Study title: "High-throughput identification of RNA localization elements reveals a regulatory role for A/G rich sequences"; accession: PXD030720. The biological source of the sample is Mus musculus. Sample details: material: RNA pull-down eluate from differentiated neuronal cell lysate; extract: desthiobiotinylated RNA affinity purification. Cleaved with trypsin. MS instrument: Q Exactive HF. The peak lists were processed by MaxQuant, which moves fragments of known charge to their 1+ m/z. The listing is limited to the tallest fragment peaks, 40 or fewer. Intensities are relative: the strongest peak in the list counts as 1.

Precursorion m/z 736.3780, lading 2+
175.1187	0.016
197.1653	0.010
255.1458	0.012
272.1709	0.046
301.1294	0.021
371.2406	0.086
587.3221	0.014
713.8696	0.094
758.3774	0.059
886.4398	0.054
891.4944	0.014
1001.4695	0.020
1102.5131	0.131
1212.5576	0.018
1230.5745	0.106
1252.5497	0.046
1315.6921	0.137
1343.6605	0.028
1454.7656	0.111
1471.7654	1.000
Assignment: KIQTDQGNTDVPR - 99%
PTMs: none
Chemical formula: C60H102N20O23
Calculated monoisotopic mass: 1470.7427 Da
Precursor mass error: -0.8 ppm
Explained intensity: 29%
Measured neutral mass: 1470.741 Da
Residues whose order the peaks leave open: G7-N8, T9-D10
Assignments:
  175.1187 y1
  272.1709 y2
  371.2406 y3
  587.3221 y5
  758.3774 y7
  886.4398 y8
  1001.4695 y9
  1102.5131 y10
  1230.5745 y11
  1343.6605 y12
  255.1458 y2-NH3
  1212.5576 y11-H2O